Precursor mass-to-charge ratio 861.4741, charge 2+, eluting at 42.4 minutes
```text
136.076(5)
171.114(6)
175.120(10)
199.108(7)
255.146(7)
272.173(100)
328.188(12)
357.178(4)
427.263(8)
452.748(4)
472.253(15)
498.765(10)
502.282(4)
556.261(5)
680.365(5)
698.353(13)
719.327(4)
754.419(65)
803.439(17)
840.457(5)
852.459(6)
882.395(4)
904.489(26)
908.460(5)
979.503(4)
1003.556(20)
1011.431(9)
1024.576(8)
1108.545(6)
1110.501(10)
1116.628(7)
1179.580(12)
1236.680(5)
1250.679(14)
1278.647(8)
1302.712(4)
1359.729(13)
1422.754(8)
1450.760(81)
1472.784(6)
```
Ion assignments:
- 175.120: y1
- 272.173: y2
- 472.253: y4
- 698.353: y6
- 498.765: y9++
- 754.419: y14++
- 328.188: b3
- 1024.576: b10
- 1250.679: b12
- 1450.760: b14
- 255.146: y2-NH3
- 908.460: y8-NH3
- 979.503: y9-NH3
- 1108.545: y10-NH3
- 1179.580: y11-NH3
- 1278.647: y12-NH3
- 852.459: parent-H2O++
- 171.114: internal-VA
Leading candidate: VDLVVAEAARPEAEPR
ID confidence: strong, 90%
PTMs: none
Elemental formula: C74H124N22O25
Matched intensity: 68%
Bonds covered: 7 of 15
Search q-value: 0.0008
Protein match: Phosphoglycerate kinase (pgk, A0A1M6C497)
Measured neutral mass: 1720.934 Da
Cleavage: one end was not made by the enzyme
Stretches of unproven order: V1-D2, V4-E7, A8-R10, P11-E12, A13-E14

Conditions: Taxon: Desulfofundulus sp. TPOSR. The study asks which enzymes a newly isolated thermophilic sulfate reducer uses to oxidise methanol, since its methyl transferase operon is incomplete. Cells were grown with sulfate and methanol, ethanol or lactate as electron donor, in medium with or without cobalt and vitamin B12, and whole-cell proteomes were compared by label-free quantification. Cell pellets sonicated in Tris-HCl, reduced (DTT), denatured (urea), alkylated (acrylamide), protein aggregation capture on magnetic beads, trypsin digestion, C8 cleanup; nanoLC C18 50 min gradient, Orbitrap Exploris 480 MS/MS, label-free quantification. Enzymatic digestion was performed using trypsin. Instrument: Orbitrap Exploris 480, HCD.